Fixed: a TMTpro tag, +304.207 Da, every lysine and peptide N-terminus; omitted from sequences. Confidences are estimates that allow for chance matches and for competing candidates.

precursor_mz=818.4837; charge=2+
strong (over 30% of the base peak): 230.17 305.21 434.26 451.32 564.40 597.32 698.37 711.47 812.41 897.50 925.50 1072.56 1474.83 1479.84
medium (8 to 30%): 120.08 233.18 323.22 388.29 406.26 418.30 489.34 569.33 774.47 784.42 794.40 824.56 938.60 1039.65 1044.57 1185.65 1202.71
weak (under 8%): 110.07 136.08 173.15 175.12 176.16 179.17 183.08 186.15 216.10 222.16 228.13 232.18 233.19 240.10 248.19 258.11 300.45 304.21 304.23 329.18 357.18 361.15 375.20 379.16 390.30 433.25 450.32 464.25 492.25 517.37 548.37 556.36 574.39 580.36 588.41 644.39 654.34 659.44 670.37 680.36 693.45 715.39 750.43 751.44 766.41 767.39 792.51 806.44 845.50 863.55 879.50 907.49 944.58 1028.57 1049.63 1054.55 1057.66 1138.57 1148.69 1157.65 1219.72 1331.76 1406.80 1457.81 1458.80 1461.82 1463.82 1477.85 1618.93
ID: EYTNIFLK [99%]
Mods: only the fixed ones; Formula: C65[13C]14H124N12[15N]4O20; Calculated mass: 1634.9529 Da; Precursor error: -0.0 ppm; Cleavages seen: 7 of 7; Source protein: Coagulation factor IX (F9, P00740); Position in protein: 340-347; Observed mass: 1634.953 Da; Order taken from the database: none
Explained peaks: 120.08 immonium F, 136.08 immonium Y, 216.10 TN internal, 228.13 NI internal, 305.21 cleaved tag, 329.18 TNI internal, 361.15 YTN-H2O internal, 375.20 NIF internal, 379.16 YTN internal, 406.26 a1, 434.26 b1, 451.32 y1, 492.25 YTNI internal, 564.40 y2, 569.33 a2, 597.32 b2, 670.37 a3, 680.36 b3-H2O, 698.37 b3, 711.47 y3, 784.42 a4, 794.40 b4-H2O, 812.41 b4, 824.56 y4, 897.50 a5, 907.49 b5-H2O, 925.50 b5, 938.60 y5, 1039.65 y6, 1044.57 a6, 1054.55 b6-H2O, 1072.56 b6, 1157.65 a7, 1185.65 b7, 1202.71 y7

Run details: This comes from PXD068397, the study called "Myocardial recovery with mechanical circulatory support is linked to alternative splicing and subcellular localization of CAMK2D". Biological source: Homo sapiens. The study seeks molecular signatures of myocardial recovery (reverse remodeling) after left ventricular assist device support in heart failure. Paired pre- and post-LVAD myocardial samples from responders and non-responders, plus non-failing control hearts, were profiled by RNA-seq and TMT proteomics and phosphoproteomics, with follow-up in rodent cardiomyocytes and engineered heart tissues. Protein cleavage by trypsin. Acquisition instrument: Q Exactive HF-X. The software merged each recognised isotope cluster into one peak at charge 1.